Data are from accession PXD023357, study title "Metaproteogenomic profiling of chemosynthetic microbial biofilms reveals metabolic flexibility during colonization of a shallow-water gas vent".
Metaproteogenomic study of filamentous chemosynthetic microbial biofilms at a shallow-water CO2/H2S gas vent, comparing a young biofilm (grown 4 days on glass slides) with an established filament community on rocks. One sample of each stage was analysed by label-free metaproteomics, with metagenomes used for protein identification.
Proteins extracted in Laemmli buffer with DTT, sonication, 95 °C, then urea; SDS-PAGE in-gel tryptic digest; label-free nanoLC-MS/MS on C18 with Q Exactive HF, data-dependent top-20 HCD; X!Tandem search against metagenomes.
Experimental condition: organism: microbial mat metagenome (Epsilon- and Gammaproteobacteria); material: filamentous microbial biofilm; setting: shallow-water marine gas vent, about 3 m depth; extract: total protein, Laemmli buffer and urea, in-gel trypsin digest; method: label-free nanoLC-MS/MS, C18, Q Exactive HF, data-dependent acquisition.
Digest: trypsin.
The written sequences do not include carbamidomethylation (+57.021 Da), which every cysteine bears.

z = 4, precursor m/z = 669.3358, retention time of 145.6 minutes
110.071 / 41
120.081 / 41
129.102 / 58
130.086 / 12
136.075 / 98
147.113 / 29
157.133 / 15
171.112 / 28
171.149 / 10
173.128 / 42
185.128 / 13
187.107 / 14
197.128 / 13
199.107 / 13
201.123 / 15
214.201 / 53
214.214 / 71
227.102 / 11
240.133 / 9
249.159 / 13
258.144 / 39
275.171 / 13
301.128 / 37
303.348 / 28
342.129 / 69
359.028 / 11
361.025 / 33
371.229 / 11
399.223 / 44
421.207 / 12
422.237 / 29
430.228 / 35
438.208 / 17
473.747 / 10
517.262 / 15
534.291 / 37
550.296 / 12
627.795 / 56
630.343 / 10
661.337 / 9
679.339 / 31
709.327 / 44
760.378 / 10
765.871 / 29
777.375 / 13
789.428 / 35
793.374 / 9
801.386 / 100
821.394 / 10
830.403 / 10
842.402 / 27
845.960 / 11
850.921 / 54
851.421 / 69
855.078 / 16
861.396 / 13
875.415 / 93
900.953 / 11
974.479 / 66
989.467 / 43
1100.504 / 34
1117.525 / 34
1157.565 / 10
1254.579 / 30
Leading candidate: YKELPEDVVALYHQFYEQFQK
ID confidence: 99%
Precursor mass error: +1.0 ppm
Matched intensity: 71%
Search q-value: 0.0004
Observed mass: 2673.314 Da
What each peak is: 110.071 immonium H, 120.081 immonium F, 129.102 y1-H2O, 130.086 y1-NH3, 136.075 immonium Y, 147.113 y1, 157.133 int(AL-CO), 171.112 int(VA), 185.128 int(AL), 199.107 int(PE-CO), 227.102 int(PE), 258.144 y2-NH3, 275.171 y2, 301.128 int(YH), 342.129 int(PED), 371.229 int(KEL), 421.207 b3, 422.237 y3, 438.208 b7++, 517.262 b4-NH3, 534.291 b4, 550.296 y4, 627.795 y9++, 679.339 y5, 709.327 y10++, 760.378 b6, 765.871 y11++, 801.386 y12++, 842.402 y6, 850.921 y13++, 851.421 y13++ 13C, 875.415 b7, 974.479 b8, 989.467 y7, 1100.504 y8-NH3, 1117.525 y8, 1254.579 y9